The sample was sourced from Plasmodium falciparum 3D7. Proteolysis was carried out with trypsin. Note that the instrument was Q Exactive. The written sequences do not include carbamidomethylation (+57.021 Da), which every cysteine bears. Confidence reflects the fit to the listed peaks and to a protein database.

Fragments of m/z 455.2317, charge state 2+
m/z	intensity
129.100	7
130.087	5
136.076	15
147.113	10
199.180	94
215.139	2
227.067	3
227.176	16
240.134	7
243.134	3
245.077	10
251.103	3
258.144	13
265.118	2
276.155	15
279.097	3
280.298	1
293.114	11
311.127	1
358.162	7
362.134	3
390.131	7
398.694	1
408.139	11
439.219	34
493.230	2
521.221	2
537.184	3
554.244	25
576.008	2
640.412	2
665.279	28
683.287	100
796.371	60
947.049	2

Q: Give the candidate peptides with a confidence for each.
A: LLEDYEK, near certain

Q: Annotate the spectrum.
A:
m/z 129.100: y1-H2O
m/z 130.087: y1-NH3
m/z 136.076: Imm-Y
m/z 147.113: y1
m/z 199.180: a2
m/z 215.139: internal LE-CO
m/z 227.067: internal ED-H2O
m/z 227.176: b2
m/z 243.134: internal LE
m/z 245.077: internal ED
m/z 251.103: internal DY-CO
m/z 258.144: y2-H2O
m/z 265.118: internal YE-CO
m/z 276.155: y2
m/z 279.097: internal DY
m/z 293.114: internal YE
m/z 358.162: internal LED
m/z 390.131: internal EDY-H2O
m/z 398.694: y6^2+
m/z 408.139: internal EDY
m/z 439.219: y3
m/z 521.221: internal LEDY
m/z 537.184: internal EDYE
m/z 554.244: y4
m/z 665.279: y5-H2O
m/z 683.287: y5
m/z 796.371: y6